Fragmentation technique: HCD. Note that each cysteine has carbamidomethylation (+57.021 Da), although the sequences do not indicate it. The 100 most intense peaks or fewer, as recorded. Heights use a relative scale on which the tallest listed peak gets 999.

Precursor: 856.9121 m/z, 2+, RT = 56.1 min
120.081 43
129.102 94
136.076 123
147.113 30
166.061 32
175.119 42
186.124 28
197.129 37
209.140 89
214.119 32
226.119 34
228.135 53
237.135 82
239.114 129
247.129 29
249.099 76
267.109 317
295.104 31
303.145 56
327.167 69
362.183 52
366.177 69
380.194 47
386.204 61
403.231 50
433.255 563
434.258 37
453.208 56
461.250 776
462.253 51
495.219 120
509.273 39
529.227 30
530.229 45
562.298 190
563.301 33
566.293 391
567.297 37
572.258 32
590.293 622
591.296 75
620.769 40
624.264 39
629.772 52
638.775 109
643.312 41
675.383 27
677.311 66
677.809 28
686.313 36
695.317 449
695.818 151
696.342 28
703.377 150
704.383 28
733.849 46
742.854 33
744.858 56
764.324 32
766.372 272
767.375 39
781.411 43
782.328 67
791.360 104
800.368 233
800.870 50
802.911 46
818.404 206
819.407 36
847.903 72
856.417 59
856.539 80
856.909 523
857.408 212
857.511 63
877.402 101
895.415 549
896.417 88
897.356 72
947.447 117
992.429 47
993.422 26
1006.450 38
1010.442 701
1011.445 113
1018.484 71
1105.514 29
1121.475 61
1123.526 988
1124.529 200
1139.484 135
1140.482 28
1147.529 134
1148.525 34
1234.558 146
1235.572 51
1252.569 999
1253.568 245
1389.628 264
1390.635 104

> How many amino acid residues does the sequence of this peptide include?
14 residues in total.

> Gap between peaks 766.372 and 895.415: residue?
A residue mass of 129.043, that of glutamate (E), matches the observed gap of 129.043.

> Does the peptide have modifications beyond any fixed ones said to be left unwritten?
Yes. To be listed: cyclisation to pyroglutamate on the N-terminus.

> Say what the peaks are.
[(247.129, "y2"), (403.231, "y3"), (566.293, "y4"), (766.372, "y6"), (895.415, "y7"), (1010.442, "y8"), (1123.526, "y9"), (1252.569, "y10"), (1389.628, "y11"), (695.317, "y11 2+"), (744.858, "y12 2+"), (461.250, "b4"), (590.293, "b5"), (703.377, "b6"), (818.404, "b7"), (947.447, "b8"), (1018.484, "b9"), (1147.529, "b10"), (733.849, "b12 2+"), (791.360, "b13 2+"), (386.204, "y3-NH3"), (877.402, "y7-H2O"), (992.429, "y8-H2O"), (1105.514, "y9-H2O"), (1234.558, "y10-H2O"), (686.313, "y11-H2O 2+"), (197.129, "a2"), (433.255, "a4"), (562.298, "a5"), (675.383, "a6"), (847.903, "parent-H2O 2+"), (856.909, "parent 2+"), (209.140, "int. VH-CO"), (237.135, "int. VH"), (239.114, "int. HE-CO"), (249.099, "int. HE-H2O"), (267.109, "int. HE"), (362.183, "int. HEL-H2O"), (366.177, "int. VHE"), (380.194, "int. HEL"), (495.219, "int. HELD"), (136.076, "imm. Y"), (434.258, "a4 M+1"), (462.253, "b4 M+1"), (563.301, "a5 M+1"), (567.297, "y4 M+1"), (591.296, "b5 M+1"), (695.818, "y11 2+ M+1"), (704.383, "b6 M+1"), (767.375, "y6 M+1"), (819.407, "b7 M+1"), (857.408, "parent 2+ M+1"), (896.417, "y7 M+1"), (1011.445, "y8 M+1"), (1124.529, "y9 M+1"), (1148.525, "b10 M+1"), (1235.572, "y10-H2O M+1"), (1253.568, "y10 M+1"), (1390.635, "y11 M+1")]

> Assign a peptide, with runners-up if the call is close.
(pyro)-QLVHELDEAEYRDI
ID confidence: near certain